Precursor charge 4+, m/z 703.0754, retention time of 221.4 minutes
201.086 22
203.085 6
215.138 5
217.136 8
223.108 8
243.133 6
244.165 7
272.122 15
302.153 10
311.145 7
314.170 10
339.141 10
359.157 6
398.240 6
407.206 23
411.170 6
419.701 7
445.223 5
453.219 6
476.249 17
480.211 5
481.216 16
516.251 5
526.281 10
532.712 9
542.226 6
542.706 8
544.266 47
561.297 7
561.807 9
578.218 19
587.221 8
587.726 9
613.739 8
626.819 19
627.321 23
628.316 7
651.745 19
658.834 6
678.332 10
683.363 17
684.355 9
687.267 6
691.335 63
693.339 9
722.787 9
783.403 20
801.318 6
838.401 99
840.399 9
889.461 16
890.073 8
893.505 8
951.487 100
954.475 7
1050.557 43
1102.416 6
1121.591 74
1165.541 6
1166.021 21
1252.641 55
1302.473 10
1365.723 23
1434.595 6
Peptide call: AAGSGHPTSC[Carbamidomethyl]C[Carbamidomethyl]SAAEIMAVLFFHTMR [90%]
Modifications: carbamidomethylation on C10 and carbamidomethylation on C11
Formula: C119H185N35O36S4
Monoisotopic mass: 2808.2604 Da
Explained intensity: 75%
Bonds covered: 12 of 25
Observed mass: 2808.272 Da
Peak annotations:
y7: 951.487
y6: 838.401
y9: 1121.591
y5: 691.335
y10: 1252.641
y4: 544.266
y8: 1050.557
y10^2 13C: 627.321
y3: 407.206
y11: 1365.723
int. AE: 201.086
y13^2: 783.403
y10^2: 626.819
b12-18^2: 578.218
y11^2: 683.363
y7^2: 476.249
b6: 481.216
int. AAE: 272.122
int. GSGH: 339.141
int. AEI: 314.170
int. MAV: 302.153
b15^2: 722.787
b12^2 13C: 587.726
b13-18^2: 613.739
b12^2: 587.221
y6^2: 419.701
y9^2: 561.297
a6: 453.219
int. EI: 243.133
int. MA: 203.085
int. SAAE: 359.157
int. EI-28: 215.138

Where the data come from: The sample under study is from Homo sapiens. Sample details: material: peripheral blood mononuclear cell nuclear extract; treatment: none (nuclear proteome); extract: nuclear extract, FASP digest; method: label-free, SAX fractionation; fraction: SAX pH 4. Which fragmentation method? HCD.